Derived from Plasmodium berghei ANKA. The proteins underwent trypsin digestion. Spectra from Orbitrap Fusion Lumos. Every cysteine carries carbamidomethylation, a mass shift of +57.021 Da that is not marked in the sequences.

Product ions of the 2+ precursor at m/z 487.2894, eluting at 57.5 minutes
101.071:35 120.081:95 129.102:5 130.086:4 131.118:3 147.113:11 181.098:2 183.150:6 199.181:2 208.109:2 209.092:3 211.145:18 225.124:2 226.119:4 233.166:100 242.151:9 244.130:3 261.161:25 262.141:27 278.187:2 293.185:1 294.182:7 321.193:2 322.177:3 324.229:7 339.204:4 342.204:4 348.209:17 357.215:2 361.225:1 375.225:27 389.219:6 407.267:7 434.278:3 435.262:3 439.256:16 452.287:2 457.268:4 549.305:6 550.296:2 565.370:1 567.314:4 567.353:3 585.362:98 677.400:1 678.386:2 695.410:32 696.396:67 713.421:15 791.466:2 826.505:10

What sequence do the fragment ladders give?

The neutral mass of the precursor (m/z 487.2894, 2+) is 972.564 Da.

y series | from C-terminus | start H2O + H+ (19.018):
y1 147.113: +128.095 = K
y2 262.141: +115.028 = D
y3 375.225: +113.084 = L/I
y5 585.362: +210.137 = maybe L/I + P; order not shown
y6 713.421: +128.059 = Q
y7 826.505: +113.084 = L/I
MH+ minus the last y ion: 147.07 = F

b series (read from the N-terminus; start 1.007, a proton):
b2 261.161: +260.154 = maybe F + L/I; order not shown
b3 389.219: +128.058 = Q

Reading, N- to C-terminus: FLQ<210.137>LDK (unresolved stretches are given as masses). Each L may be isoleucine.

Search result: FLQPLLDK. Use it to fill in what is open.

PL weighs 210.137, for the gap of 210.137.
Peptide mass: 972.564 Da (calculated).

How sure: 99%
Peak labels:
101.071	imm(Q)
120.081	imm(F)
129.102	y1-H2O
130.086	y1-NH3
147.113	y1
183.150	internal-PL-CO
211.145	internal-PL
226.119	internal-QP
233.166	a2
242.151	internal-LQ
244.130	y2-H2O
261.161	b2
262.141	y2
293.185	y5^2+
324.229	internal-PLL
339.204	internal-LQP
342.204	internal-LLD
348.209	y6-H2O^2+
357.215	y6^2+
361.225	a3
375.225	y3
389.219	b3
439.256	internal-PLLD
452.287	internal-LQPL
567.353	y5-H2O
585.362	y5
695.410	b6-NH3
696.396	y6-NH3
713.421	y6
826.505	y7